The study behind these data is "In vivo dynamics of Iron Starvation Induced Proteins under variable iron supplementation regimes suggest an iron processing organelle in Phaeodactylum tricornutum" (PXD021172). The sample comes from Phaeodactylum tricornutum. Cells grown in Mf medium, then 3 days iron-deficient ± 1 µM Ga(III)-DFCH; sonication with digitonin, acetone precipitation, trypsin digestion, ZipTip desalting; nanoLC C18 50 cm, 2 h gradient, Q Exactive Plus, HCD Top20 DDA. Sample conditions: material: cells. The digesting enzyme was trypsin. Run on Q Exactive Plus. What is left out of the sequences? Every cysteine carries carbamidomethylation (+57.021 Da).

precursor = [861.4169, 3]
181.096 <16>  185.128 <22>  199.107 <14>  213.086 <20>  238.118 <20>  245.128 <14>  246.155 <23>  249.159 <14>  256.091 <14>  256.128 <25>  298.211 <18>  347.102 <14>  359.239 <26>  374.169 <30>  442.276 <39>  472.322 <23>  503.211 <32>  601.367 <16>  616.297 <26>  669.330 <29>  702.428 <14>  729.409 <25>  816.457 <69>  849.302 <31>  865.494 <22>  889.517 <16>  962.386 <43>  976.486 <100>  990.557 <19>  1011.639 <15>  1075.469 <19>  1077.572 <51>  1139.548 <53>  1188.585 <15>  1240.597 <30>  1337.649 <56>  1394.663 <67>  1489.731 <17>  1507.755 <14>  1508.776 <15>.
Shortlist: {"ACDPFEELLLGPTYCSQEILAR": "99%"}
Molecular formula: C113H176N28O37S2; Theoretical neutral mass: 2581.2193 Da; Backbone bonds with an ion: 14 of 21; Protein's organism: Phaeodactylum tricornutum; Precursor neutral mass: 2581.229 Da; Stretches of unproven order: A1-D3, P4-E7, S16-Q17, A21-R22
Peak labels: y2 (246.16), y3 (359.24), y4 (472.32), y5 (601.37), y7 (816.46), y8 (976.49), y9 (1139.55), y10 (1240.60), y11 (1337.65), y11++ (669.33), y12 (1394.66), y13 (1507.76), b3 (347.10), b7 (849.30), b8 (962.39), b9 (1075.47), y13-H2O (1489.73), internal PT-H2O (181.10), internal LA (185.13), internal PT (199.11), internal DP (213.09), internal GPT-H2O (238.12), internal PF (245.13), internal GPT (256.13), internal ILA (298.21), internal PFE (374.17), internal PFEE (503.21), internal PFEEL (616.30)